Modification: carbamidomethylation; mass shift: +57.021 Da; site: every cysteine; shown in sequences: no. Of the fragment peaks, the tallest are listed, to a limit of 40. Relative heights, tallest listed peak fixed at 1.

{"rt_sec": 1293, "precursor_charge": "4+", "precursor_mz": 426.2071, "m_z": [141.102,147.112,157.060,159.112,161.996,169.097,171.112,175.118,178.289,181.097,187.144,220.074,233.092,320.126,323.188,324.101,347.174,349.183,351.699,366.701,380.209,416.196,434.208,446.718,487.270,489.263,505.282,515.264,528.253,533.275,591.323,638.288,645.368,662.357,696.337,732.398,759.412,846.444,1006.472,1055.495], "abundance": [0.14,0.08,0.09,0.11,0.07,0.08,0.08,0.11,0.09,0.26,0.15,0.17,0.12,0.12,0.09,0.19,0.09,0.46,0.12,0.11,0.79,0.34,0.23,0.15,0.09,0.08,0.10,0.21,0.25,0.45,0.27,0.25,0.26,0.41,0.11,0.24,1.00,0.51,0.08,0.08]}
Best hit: KSMSVYCSPAK[+114.0429]SSR 0.99
Molecular formula: C69H116N22O24S2
Matched intensity: 65%
Protein match: Sarcoplasmic/endoplasmic reticulum calcium ATPase 1 (Atp2a1, Q8R429)
Position in protein: 492-505
Taxon: Mus musculus
Order not fixed by the main ion series: K1-M3
Ion assignments: internal PA-CO = 141.10 | internal PA = 169.10 | y1 = 175.12 | internal YC = 324.10 | b3 = 347.17 | y3 = 349.18 | y6++ = 380.21 | b4-H2O = 416.20 | b4 = 434.21 | a5 = 505.28 | b5-H2O = 515.26 | b5 = 533.28 | y4 = 591.32 | y5 = 662.36 | b6 = 696.34 | y6 = 759.41 | y7 = 846.44 | y8 = 1006.47

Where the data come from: The sample material stems from Mus musculus. Experimental condition: material: tibialis anterior muscle (pooled); extract: diGly (K-ε-GG) ubiquitin remnant peptide enrichment. Digestion protease: trypsin. Instrument and fragmentation method: Orbitrap Fusion Lumos, HCD.